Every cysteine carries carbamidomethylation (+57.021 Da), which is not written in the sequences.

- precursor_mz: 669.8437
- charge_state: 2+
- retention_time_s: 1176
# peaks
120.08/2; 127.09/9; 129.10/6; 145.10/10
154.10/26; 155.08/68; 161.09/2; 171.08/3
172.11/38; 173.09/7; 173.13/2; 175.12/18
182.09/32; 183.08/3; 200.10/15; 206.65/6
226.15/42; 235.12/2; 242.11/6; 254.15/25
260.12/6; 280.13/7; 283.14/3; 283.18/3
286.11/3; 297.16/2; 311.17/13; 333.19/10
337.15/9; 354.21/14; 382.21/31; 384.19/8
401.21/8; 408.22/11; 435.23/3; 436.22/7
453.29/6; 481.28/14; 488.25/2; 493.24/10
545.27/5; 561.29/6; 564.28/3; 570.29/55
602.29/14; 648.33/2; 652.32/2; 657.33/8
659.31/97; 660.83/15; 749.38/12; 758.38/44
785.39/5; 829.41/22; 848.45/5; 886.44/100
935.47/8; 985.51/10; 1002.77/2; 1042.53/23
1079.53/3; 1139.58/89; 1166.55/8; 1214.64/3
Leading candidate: QAPGVGAVGGGSPER 0.99
Monoisotopic mass: 1337.6688 Da
Bonds covered: 12 of 14
Source protein: OTU domain-containing protein 5 (OTUD5, Q96G74)
Stretches of unproven order: Q1-A2, P13-E14
Ions assigned: y1 (175.12), y3 (401.21), y4 (488.25), y5 (545.27), y6 (602.29), y7 (659.31), y8 (758.38), y9 (829.41), y10 (886.44), y11 (985.51), y12 (1042.53), y13 (1139.58), y13^2 (570.29), b2 (200.10), b3 (297.16), y3-NH3 (384.19), y13-H2O^2 (561.29), b2-H2O (182.09), b2-NH3 (183.08), b3-NH3 (280.13), b4-NH3 (337.15), b5-H2O (435.23), b5-NH3 (436.22), b6-NH3 (493.24), b7-NH3 (564.28), a2 (172.11), precursor-H2O^2 (660.83), internal PG-CO (127.09), internal PG (155.08), internal GSP (242.11), internal PGV (254.15), internal PGVG (311.17), internal PGVGA (382.21), internal PGVGAV (481.28)

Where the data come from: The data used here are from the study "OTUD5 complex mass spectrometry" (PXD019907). The sample was sourced from Homo sapiens. The sample: strain: Hep3B; material: nuclear extract; genotype: stable Flag-OTUD5 overexpression; treatment: bait: Flag-OTUD5; medium: DMEM with 10% FBS; extract: anti-Flag M2 immunoprecipitation. Digestion protease: trypsin. MS/MS on Q Exactive HF, fragmentation by HCD.